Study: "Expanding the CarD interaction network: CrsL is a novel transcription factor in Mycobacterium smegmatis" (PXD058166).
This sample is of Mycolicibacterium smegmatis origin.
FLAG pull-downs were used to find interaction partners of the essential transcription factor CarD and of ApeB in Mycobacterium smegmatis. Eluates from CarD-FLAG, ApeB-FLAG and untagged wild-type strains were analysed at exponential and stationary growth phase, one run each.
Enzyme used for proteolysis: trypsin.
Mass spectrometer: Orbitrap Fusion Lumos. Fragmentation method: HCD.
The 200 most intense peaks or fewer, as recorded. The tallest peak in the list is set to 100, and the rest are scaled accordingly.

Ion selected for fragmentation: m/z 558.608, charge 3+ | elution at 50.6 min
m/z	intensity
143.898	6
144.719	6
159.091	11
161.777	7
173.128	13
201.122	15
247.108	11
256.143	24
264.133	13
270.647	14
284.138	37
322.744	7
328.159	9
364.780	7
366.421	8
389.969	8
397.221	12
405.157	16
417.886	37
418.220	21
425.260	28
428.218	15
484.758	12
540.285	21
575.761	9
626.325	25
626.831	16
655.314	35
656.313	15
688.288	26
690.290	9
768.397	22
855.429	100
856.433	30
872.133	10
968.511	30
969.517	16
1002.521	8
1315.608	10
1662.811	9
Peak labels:
425.260	y3
540.285	y4
270.647	y4^2
655.314	y5
328.159	y5^2
768.397	y6
855.429	y7
428.218	y7^2
968.511	y8
484.758	y8^2
626.325	y10^2
417.886	y10^3
405.157	b3-H2O
688.288	b5-H2O
264.133	a2
173.128	int IS-CO
201.122	int IS
256.143	int PW-CO
284.138	int PW
397.221	int PWI
159.091	immonium W
418.220	y10^3+i
626.831	y10^2+i
656.313	y5+i
856.433	y7+i
969.517	y8+i
Peptide: QYMPWISLDDHIR, confident, 99%
Elemental formula: C76H112N20O21S; Theoretical neutral mass: 1672.8032 Da; Backbone bonds with an ion: 7 of 12; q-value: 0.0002; Observed mass: 1672.802 Da; Residues the ladder does not order: Q1-M3, P4-W5, H11-R13